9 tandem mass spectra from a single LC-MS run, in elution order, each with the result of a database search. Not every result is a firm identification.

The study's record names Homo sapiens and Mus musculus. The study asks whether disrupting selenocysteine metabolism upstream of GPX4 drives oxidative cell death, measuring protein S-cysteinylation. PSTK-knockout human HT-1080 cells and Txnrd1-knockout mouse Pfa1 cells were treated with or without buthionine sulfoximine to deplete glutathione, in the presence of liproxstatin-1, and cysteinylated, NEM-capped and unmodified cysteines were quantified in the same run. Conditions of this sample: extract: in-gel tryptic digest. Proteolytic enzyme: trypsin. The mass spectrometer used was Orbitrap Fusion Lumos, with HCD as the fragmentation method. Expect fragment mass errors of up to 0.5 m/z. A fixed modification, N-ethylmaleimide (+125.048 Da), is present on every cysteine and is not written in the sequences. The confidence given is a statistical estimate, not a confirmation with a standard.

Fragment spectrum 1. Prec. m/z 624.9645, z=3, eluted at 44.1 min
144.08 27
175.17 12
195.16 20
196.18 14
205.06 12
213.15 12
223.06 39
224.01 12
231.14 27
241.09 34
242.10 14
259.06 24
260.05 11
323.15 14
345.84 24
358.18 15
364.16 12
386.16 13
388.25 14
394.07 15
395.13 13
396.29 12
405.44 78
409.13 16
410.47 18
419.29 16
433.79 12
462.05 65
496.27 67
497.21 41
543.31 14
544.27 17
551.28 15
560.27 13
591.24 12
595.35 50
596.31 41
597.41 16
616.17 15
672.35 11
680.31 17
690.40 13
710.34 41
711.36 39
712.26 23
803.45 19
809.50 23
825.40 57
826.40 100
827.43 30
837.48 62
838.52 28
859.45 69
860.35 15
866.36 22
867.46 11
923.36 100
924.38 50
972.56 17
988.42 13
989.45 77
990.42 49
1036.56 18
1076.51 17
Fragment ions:
ion	m/z
y2-NH3+	259.06
b5++	345.84
y7++	405.44
b6++	419.29
y8++	433.79
y9++	462.05
b4+	543.31
y5+	551.28
b5-H2O+	672.35
y6+	680.31
b5+ or b12++	690.40
y7+ or a6+	809.50
b6+	837.48
b6+ isotope	838.52
y8+	866.36
y8+ isotope	867.46
y9+	923.36
y9+ isotope	924.38
y10+	1036.56
Interpretation: [Acetyl]-RKTDFFIGGEEGM[Oxidation]AEK (moderate); alternatively RK[Acetyl]TDFFIGGEEGM[Oxidation]AEK (very weak)

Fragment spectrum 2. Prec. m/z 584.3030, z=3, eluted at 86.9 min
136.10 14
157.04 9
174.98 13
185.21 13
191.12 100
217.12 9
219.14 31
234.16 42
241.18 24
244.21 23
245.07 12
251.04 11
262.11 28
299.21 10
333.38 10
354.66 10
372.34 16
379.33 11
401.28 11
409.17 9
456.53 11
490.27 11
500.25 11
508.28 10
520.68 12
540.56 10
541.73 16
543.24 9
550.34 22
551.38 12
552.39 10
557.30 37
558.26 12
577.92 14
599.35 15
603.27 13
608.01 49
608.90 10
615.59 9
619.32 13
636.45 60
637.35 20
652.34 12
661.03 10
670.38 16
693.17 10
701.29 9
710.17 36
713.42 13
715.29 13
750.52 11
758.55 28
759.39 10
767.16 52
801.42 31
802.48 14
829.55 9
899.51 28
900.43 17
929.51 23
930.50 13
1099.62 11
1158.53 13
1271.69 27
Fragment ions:
ion	m/z
a2+	191.12
b2+	219.14
y2+	244.21
y3+	372.34
y7++	401.28
y4+	500.25
y10++	550.34
y5+	557.30
y5+ isotope	558.26
y11++	608.01
y12++	636.45
b6+	652.34
y6+	670.38
y13++	710.17
y14++	767.16
y7+	801.42
y7+ isotope	802.48
y8+	929.51
y8+ isotope	930.50
y10+	1099.62
y12+	1271.69
Interpretation: AFNFGN[Deamidated]GLQMLGQKPK (very strong)

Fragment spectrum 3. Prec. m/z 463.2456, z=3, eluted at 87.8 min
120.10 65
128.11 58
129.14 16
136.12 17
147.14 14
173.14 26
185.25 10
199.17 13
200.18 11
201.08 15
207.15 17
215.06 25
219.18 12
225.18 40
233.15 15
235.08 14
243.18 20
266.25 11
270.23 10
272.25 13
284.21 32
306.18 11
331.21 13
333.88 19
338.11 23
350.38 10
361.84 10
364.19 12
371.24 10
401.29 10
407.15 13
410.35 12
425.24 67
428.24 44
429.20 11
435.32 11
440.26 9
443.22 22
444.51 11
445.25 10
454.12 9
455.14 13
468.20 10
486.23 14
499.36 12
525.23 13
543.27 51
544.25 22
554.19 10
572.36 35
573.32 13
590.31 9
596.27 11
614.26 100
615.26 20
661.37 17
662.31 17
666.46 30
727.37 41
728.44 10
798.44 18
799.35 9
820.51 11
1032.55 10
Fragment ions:
ion	m/z
imm. F	120.10
a1+	128.11
y1+	147.14
b2-H2O+	225.18
b2+	243.18
y5++	272.25
y2+	284.21
b6++	331.21
y7++	364.19
y3+	371.24
b4-H2O+	425.24
y4+	428.24
y4+ isotope	429.20
b4+	443.22
y5-H2O+	525.23
y5+	543.27
y5+ isotope	544.25
b5-H2O+	572.36
b5+	590.31
y6+	614.26
y6+ isotope	615.26
b6+	661.37
y7+	727.37
y7+ isotope	728.44
y8+	798.44
y8+ isotope	799.35
y10+	1032.55
Interpretation: [Acetyl]-LSLSFALADGSHK (strong)

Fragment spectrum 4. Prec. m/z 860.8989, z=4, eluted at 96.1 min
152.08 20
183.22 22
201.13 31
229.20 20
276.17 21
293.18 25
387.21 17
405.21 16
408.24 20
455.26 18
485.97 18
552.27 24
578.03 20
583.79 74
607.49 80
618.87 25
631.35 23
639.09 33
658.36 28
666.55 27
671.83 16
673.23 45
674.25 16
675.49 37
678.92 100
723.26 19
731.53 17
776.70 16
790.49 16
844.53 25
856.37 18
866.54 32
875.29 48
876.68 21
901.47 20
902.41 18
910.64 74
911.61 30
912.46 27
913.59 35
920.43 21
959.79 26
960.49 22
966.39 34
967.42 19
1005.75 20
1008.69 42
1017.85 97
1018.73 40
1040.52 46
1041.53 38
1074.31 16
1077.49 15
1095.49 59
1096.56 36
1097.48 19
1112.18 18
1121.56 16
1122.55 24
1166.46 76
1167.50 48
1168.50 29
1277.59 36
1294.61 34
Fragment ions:
ion	m/z
a1+	152.08
y2+	276.17
b2+	293.18
y3-H2O+	387.21
y3+	405.21
b3+	408.24
y4+	552.27
b15+++ or y9++	583.79
b16+++	607.49
b10++	618.87
b5+	658.36
b11++	675.49
b18+++	678.92
b15++	875.29
b16-H2O++	901.47
b16++	910.64
y7+	966.39
y7+ isotope	967.42
b18-H2O++	1008.69
b18++	1017.85
b19++	1074.31
y8-H2O+	1077.49
y8+	1095.49
y8+ isotope	1096.56
y9+	1166.46
y9+ isotope	1167.50
y10+	1294.61
Interpretation: [Acetyl]-HIDIHPENTHILDGNAVDLQAECDAFEEK (weak)

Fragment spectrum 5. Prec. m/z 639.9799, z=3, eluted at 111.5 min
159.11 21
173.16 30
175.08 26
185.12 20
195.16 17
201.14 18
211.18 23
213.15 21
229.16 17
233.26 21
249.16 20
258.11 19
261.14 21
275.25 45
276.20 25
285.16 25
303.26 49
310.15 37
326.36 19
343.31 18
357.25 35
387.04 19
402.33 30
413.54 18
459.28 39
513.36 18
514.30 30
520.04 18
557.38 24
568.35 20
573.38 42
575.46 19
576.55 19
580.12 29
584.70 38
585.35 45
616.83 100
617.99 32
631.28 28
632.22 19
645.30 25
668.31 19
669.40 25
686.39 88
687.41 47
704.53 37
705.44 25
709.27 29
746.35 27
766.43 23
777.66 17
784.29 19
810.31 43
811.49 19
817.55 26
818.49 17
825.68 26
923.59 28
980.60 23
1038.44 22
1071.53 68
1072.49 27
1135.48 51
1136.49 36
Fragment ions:
ion	m/z
y1+	175.08
a2+	275.25
b2-H2O+	285.16
b2+	303.26
b3+	402.33
b4+	459.28
y8++	520.04
y9++	568.35
b5+	573.38
y4+	580.12
y10++	616.83
b6-H2O+	668.31
b6-NH3+	669.40
b6+	686.39
b6+ isotope	687.41
y5+	709.27
b7-NH3+	766.43
y6+	810.31
y6+ isotope	811.49
y8+	1038.44
y9+	1135.48
y9+ isotope	1136.49
Interpretation: [Acetyl]-LFVGNLPPDITEEEM[Oxidation]R (strong)

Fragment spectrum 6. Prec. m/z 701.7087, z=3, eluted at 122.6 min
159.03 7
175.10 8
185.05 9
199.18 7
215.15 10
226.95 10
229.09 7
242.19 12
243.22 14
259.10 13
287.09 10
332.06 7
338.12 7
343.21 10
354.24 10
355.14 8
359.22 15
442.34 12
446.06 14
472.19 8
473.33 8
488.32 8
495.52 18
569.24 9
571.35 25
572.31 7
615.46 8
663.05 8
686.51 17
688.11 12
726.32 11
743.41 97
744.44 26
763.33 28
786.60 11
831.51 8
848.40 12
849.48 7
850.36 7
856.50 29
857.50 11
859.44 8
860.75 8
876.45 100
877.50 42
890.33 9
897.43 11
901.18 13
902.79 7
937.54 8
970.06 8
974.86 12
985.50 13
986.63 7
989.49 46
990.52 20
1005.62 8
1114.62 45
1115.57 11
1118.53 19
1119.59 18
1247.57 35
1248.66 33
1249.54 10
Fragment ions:
ion	m/z
y1+	175.10
b1+	199.18
y3+	359.22
y4+	472.19
b8++	495.52
y5+	571.35
b10-H2O++	615.46
y6+	686.51
y7+	743.41
y7+ isotope	744.44
b6+	763.33
a7+	848.40
y8+	856.50
y8+ isotope	857.50
b7-NH3+	859.44
b7+	876.45
b7+ isotope	877.50
y9+	985.50
y9+ isotope	986.63
b8+	989.49
b8+ isotope	990.52
y10+	1114.62
y10+ isotope	1115.57
b9+	1118.53
b10+	1247.57
b10+ isotope	1248.66
Interpretation: [Acetyl]-RQESGYLIEEIGDVLLAR (weak)

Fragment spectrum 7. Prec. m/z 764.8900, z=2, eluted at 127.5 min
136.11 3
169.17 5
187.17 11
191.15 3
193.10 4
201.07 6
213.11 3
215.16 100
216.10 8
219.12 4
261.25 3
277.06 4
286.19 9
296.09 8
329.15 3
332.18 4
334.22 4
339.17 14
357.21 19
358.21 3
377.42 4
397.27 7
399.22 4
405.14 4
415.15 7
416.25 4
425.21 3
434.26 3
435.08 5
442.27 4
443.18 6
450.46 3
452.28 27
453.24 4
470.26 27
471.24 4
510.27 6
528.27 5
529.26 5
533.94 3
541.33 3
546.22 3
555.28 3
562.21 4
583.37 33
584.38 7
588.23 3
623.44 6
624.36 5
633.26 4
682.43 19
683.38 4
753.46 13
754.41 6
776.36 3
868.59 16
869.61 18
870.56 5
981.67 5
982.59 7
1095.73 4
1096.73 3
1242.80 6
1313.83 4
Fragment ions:
ion	m/z
b2+	213.11
y2+	215.16
a4+	329.15
b4-H2O+	339.17
b4+	357.21
b4+ isotope	358.21
y3-H2O+	425.21
a5+	442.27
y3+	443.18
b5-H2O+	452.28
b5+	470.26
b5+ isotope	471.24
a6+	555.28
b6+	583.37
b6+ isotope	584.38
b7+	682.43
b7+ isotope	683.38
b8+	753.46
b8+ isotope	754.41
y6+	776.36
Interpretation: [Acetyl]-LGGSLIVAFEGCPV (strong)

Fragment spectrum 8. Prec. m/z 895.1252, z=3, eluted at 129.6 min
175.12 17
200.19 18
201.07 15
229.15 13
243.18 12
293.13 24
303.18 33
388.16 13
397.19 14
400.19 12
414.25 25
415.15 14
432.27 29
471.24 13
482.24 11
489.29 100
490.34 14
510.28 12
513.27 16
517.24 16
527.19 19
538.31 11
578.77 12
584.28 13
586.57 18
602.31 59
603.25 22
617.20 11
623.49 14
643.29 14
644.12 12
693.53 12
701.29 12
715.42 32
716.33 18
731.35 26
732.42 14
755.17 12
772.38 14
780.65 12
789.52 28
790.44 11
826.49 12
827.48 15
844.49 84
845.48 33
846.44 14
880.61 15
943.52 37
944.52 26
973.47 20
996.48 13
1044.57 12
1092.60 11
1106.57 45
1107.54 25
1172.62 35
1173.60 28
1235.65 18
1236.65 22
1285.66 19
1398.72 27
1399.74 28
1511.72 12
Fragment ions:
ion	m/z
y1+	175.12
y2+	303.18
b3+	400.19
y3-H2O+	414.25
y3+	432.27
y4-H2O+	471.24
y4+	489.29
y4+ isotope	490.34
b4+	513.27
b5+	584.28
y5+	602.31
y5+ isotope	603.25
b11++	643.29
y6+	715.42
y6+ isotope	716.33
b6+	731.35
b6+ isotope	732.42
b13++	789.52
b7-H2O+ or y7-H2O+	826.49
b7-NH3+ or y7-NH3+	827.48
y7+ or b7+	844.49
y8+	943.52
y8+ isotope	944.52
b8+	973.47
b9+	1044.57
y9+	1106.57
y9+ isotope	1107.54
b10+	1172.62
b10+ isotope	1173.60
y10+	1235.65
b11+	1285.66
y11+	1398.72
y11+ isotope	1399.74
y12+	1511.72
Interpretation: [Acetyl]-NKDIAFLEAQIYEYVEILGEQR (very weak)

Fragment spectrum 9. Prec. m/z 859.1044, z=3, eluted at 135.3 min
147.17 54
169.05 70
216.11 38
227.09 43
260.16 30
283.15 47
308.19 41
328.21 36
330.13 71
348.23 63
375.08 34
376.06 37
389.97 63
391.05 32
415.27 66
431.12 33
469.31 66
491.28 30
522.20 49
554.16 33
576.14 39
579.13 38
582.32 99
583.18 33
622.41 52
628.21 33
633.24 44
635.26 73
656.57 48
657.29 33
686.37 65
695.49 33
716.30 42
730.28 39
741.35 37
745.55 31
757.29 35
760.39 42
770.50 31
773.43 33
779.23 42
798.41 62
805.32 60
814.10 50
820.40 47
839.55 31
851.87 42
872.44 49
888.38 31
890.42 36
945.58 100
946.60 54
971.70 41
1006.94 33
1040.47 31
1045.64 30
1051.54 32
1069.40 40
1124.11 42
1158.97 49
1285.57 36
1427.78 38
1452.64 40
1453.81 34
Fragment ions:
ion	m/z
y1+	147.17
b2+	227.09
y2+	260.16
y3+	375.08
b4+	469.31
y4+	522.20
b5+	582.32
b5+ isotope	583.18
y5+	635.26
b6+	695.49
y6+	798.41
y14++	890.42
y7+	945.58
y7+ isotope	946.60
b19++	1158.97
y11+	1452.64
y11+ isotope	1453.81
Interpretation: [Acetyl]-LANQLLTDLVDDNYFYLFDLK (strong)